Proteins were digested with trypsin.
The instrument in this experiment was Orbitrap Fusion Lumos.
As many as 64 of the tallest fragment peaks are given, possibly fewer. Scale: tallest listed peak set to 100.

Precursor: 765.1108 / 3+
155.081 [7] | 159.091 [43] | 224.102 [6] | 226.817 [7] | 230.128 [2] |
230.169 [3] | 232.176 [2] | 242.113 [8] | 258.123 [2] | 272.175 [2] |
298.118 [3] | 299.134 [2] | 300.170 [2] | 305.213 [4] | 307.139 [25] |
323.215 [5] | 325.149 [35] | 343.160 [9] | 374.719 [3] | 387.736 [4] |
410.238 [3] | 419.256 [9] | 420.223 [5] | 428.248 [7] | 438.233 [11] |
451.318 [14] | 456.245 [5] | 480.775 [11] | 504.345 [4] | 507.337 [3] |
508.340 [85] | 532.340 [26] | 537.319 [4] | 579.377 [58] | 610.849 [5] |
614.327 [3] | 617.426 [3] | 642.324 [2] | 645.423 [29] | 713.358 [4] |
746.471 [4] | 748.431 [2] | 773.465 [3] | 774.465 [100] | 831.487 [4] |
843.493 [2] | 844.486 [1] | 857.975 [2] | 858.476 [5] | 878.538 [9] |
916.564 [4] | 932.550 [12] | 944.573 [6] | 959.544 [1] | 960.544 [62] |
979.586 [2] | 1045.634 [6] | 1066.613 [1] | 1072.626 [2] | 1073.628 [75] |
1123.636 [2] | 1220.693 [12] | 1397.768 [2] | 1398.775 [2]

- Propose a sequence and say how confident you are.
  - [TMTpro]-NLIEWLPGSTIWAGK[TMTpro] (99%)

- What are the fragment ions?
  155.081 internal PG, 159.091 W immonium, 224.102 internal PGS-H2O, 230.128 internal WA-CO, 242.113 internal PGS, 258.123 internal WA, 272.175 internal WL-CO, 300.170 internal WL, 305.213 tag ion, 343.160 internal PGST, 374.719 y4-NH3^2+, 419.256 b1, 451.318 y1, 456.245 internal PGSTI, 504.345 a2, 508.340 y2, 532.340 b2, 579.377 y3, 610.849 y9^2+, 617.426 a3, 642.324 internal PGSTIW, 645.423 b3, 746.471 a4, 748.431 y4-NH3, 774.465 b4, 878.538 y5, 932.550 a5, 960.544 b5, 979.586 y6, 1045.634 a6, 1066.613 y7, 1073.628 b6, 1123.636 y8, 1220.693 y9, 1397.768 b10-H2O, 1398.775 b10-H2O M+1